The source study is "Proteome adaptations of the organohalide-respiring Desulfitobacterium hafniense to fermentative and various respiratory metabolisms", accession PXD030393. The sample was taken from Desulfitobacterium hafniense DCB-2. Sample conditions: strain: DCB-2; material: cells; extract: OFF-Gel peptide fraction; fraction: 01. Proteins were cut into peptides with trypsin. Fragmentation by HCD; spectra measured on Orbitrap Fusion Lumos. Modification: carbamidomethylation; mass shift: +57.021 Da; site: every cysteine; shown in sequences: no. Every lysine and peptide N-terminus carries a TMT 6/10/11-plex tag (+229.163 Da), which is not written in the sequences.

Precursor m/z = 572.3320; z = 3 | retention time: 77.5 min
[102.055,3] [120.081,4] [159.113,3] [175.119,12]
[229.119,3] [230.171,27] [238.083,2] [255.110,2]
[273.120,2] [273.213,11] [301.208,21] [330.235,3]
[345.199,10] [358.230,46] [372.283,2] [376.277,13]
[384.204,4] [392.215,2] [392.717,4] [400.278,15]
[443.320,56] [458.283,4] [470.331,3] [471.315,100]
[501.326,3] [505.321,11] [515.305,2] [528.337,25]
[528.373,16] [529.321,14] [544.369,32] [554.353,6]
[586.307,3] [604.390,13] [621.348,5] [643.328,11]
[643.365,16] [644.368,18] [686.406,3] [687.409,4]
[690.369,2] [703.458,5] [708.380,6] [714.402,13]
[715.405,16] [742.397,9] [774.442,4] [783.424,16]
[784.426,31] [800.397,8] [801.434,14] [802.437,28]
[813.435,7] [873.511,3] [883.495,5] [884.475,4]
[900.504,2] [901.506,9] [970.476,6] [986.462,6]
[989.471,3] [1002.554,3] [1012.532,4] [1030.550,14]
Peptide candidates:
1) DP[+15.9949]QGVAAQVVEK (tentative)
What each peak is:
ion	m/z
whole tag	230.171
a(5)	714.402
y(3)	604.390
y(1)	376.277
b(4)	643.328
y(2)	505.321
b(1)	345.199
b(5)	742.397
b(6)	813.435
y(4)	703.458
b(7)	884.475
b(8)	1012.532
immonium E	102.055
b(3)	586.307